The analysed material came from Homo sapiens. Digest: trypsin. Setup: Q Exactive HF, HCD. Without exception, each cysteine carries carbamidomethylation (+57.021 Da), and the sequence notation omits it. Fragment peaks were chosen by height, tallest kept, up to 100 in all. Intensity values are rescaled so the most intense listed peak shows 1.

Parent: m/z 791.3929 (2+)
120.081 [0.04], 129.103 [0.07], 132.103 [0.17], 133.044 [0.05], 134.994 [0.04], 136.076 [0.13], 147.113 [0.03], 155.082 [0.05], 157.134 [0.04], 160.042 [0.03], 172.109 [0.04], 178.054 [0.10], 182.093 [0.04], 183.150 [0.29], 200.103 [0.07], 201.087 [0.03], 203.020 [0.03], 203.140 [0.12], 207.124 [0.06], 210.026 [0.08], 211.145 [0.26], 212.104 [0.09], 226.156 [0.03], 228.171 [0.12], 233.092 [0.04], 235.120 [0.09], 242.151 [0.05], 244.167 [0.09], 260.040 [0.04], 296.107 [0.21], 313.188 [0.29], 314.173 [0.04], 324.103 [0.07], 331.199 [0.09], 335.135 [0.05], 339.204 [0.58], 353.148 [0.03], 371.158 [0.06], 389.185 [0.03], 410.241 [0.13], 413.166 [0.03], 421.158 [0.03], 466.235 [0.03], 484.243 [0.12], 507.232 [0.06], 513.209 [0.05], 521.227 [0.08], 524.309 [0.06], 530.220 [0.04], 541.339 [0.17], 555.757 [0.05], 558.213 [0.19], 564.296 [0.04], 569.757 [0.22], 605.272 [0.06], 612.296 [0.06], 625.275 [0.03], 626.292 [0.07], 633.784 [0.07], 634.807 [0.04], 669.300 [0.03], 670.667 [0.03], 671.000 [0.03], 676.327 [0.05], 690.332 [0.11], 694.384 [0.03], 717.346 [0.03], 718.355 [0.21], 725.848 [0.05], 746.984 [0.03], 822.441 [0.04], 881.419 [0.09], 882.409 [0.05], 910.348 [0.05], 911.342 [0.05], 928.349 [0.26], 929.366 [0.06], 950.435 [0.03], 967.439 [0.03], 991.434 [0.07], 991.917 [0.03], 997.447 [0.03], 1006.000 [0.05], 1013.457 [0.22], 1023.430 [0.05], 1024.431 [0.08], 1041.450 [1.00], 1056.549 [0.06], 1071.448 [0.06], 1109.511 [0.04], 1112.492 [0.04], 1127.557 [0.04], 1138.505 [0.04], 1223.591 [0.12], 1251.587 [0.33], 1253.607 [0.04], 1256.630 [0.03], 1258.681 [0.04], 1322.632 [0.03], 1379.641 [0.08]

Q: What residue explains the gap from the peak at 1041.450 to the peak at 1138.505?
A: The peaks are 97.055 apart, matching proline (P) with residue mass 97.053.

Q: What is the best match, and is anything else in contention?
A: CYPHPGSELPLQAL (prob. 0.99)

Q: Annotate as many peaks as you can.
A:
mz,ion
1041.450,b9
339.204,internal PLQ
1251.587,b11
313.188,y3-H2O
183.150,internal LP-CO
211.145,internal LP
928.349,b8
569.757,b10++
1013.457,a9
296.107,a2
558.213,b4
132.103,y1
541.339,y5
410.241,internal PLQA
136.076,imm. Y
203.140,y2
484.243,internal PGSEL
1223.591,a11
690.332,b12++
331.199,y3
235.120,internal PH
521.227,b9++
1379.641,b12
324.103,b2
200.103,internal QA
626.292,b11++
207.124,internal PH-CO
524.309,y5-NH3
605.272,internal PHPGSE
371.158,internal PGSE
133.044,a1
1023.430,b9-H2O
155.082,internal PG
242.151,internal LQ
725.848,b13++
910.348,b8-H2O
1258.681,y12
530.220,a4
1138.505,b10
314.173,y3-NH3
172.109,internal QA-CO
421.158,b3

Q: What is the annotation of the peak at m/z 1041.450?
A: Ion: b9. m/z: 1041.450. Corresponds to the first 9 residues (CYPHPGSEL), charge 1+.

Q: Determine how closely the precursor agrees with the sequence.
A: By calculation the m/z is 791.3901, which means an error of +3.5 ppm.

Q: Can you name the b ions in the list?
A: b2, b3, b4, b8, b9, b10, b11, b12 and b13.

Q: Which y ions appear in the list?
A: y1, y2, y3, y5 and y12.